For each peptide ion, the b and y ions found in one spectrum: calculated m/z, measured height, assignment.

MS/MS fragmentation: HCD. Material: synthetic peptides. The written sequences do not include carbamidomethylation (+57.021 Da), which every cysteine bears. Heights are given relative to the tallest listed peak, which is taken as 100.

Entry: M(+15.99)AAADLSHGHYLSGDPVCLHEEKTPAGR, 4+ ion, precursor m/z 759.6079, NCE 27
(175.119,5)[y1]  (219.080,76)[b2]  (290.117,41)[b3]  (361.154,8)[b4]  (400.230,12)[y4]  (476.181,5)[b5]  (498.589,3)[y13+++]  (501.278,10)[y5]
(504.222,17)[b10++]  (512.762,12)[y9++]  (569.304,4)[y10++]  (585.753,23)[b11++]  (629.373,8)[y6]  (642.296,14)[b12++]  (649.320,11)[y11++]  (685.812,5)[b13++]
(698.854,3)[y12++]  (714.322,3)[b14++]  (722.685,5)[y19+++]  (741.692,5)[y20+++]  (747.380,100)[y13++]  (758.416,13)[y7]  (771.836,15)[b15++]  (787.378,7)[y21+++]
(804.894,4)[y14++]  (813.356,2)[b8]  (816.389,13)[y22+++]  (833.404,16)[y15++]  (854.084,15)[y23+++]  (876.920,38)[y16++]  (887.458,15)[y8]  (892.426,30)[y24+++]
(916.105,47)[y25+++]  (933.462,27)[y17++]  (939.784,60)[y26+++]  (954.438,3)[b27+++]  (963.463,15)[y27+++]  (1007.436,5)[b10]  (1014.994,14)[y18++]  (1024.517,9)[y9]
(1083.523,3)[y19++]  (1112.034,4)[y20++]

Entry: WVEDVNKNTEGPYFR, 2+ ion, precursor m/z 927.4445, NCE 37
(175.119,26)[y1]  (286.155,45)[b2]  (322.187,12)[y2]  (415.198,10)[b3]  (530.225,28)[b4]  (556.280,9)[y9++]  (582.303,18)[y4]  (613.302,6)[y10++]
(629.293,6)[b5]  (639.325,100)[y5]  (720.349,7)[y12++]  (768.367,29)[y6]  (784.871,5)[y13++]  (834.405,8)[y14++]  (869.415,51)[y7]  (983.458,95)[y8]
(985.474,2)[b8]  (1111.553,42)[y9]  (1225.596,70)[y10]  (1324.664,21)[y11]  (1439.691,18)[y12]  (1568.734,23)[y13]

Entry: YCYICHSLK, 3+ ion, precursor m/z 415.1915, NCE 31
(147.113,48)[y1]  (242.648,2)[y4++]  (260.197,10)[y2]  (322.663,11)[y5++]  (324.101,55)[b2]  (347.229,33)[y3]  (379.205,17)[y6++]  (460.737,22)[y7++]
(484.288,35)[y4]  (487.165,9)[b3]  (540.752,32)[y8++]  (600.249,1)[b4]  (644.318,100)[y5]  (757.403,66)[y6]  (920.466,11)[y7]

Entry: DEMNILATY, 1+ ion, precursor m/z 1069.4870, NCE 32
(182.081,4)[y1]  (245.077,88)[b2]  (283.129,10)[y2]  (376.117,47)[b3]  (490.160,100)[b4]  (603.244,77)[b5]  (716.328,8)[b6]  (787.365,4)[b7]

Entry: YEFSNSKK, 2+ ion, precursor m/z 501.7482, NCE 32
(147.113,87)[y1]  (275.208,14)[y2]  (293.113,45)[b2]  (355.695,5)[y6++]  (362.240,8)[y3]  (420.217,4)[y7++]  (476.283,10)[y4]  (563.315,26)[y5]
(710.383,100)[y6]  (839.426,37)[y7]

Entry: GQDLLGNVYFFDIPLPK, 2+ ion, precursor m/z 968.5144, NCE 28
(186.087,17)[b2]  (244.166,67)[y2]  (301.114,67)[b3]  (357.250,3)[y3]  (414.198,32)[b4]  (454.302,100)[y4]  (527.282,16)[b5]  (567.386,29)[y5]
(682.413,9)[y6]  (698.347,3)[b7]  (797.415,12)[b8]  (829.482,18)[y7]  (960.479,5)[b9]  (976.550,30)[y8]  (1139.614,53)[y9]  (1238.682,18)[y10]
(1352.725,9)[y11]  (1409.746,46)[y12]  (1522.830,16)[y13]

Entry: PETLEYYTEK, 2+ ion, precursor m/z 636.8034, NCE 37
(147.113,100)[y1]  (227.103,61)[b2]  (276.155,19)[y2]  (328.150,29)[b3]  (377.203,41)[y3]  (540.266,25)[y4]  (570.277,12)[b5]  (703.330,28)[y5]
(832.372,16)[y6]

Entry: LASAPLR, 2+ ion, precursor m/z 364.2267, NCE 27
(175.119,18)[y1]  (185.128,33)[b2]  (272.160,6)[b3]  (272.166,6)[y5++]  (385.256,48)[y3]  (456.293,13)[y4]  (543.325,100)[y5]  (614.362,48)[y6]

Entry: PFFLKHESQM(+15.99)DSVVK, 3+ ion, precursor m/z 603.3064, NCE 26
(147.113,13)[y1]  (245.128,28)[b2]  (246.181,7)[y2]  (385.721,1)[b6++]  (392.197,9)[b3]  (432.282,7)[y4]  (450.242,9)[b7++]  (493.758,2)[b8++]
(505.281,1)[b4]  (547.309,1)[y5]  (557.788,4)[b9++]  (588.272,12)[y10++]  (631.305,1)[b10++]  (633.376,1)[b5]  (652.319,13)[y11++]  (688.819,7)[b11++]
(694.344,15)[y6]  (708.861,17)[y12++]  (732.335,8)[b12++]  (781.869,8)[b13++]  (782.395,100)[y13++]  (822.403,4)[y7]  (831.403,9)[b14++]  (855.930,45)[y14++]
(899.477,1)[b7]  (909.435,8)[y8]  (1038.477,6)[y9]  (1175.536,5)[y10]

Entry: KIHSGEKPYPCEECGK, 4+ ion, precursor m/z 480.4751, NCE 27
(147.113,8)[y1]  (190.126,5)[b3++]  (204.134,18)[y2]  (233.642,5)[b4++]  (247.107,4)[y4++]  (262.153,3)[b5++]  (347.522,4)[b9+++]  (364.165,33)[y3]
(379.245,16)[b3]  (379.873,32)[b10+++]  (390.722,3)[b7++]  (433.217,17)[b11+++]  (439.248,5)[b8++]  (440.170,88)[y7++]  (493.208,58)[y4]  (514.218,3)[y13+++]
(520.780,46)[b9++]  (559.905,7)[y14+++]  (569.306,14)[b10++]  (572.589,3)[b14+++]  (591.596,7)[b15+++]  (597.599,14)[y15+++]  (622.250,100)[y5]  (634.276,4)[y10++]
(649.322,17)[b11++]  (652.341,6)[b6]  (698.797,6)[y11++]  (713.843,8)[b12++]  (727.308,10)[y12++]  (770.824,15)[y13++]  (778.364,7)[b13++]  (780.436,4)[b7]
(782.281,56)[y6]  (879.333,37)[y7]  (1139.450,4)[y9]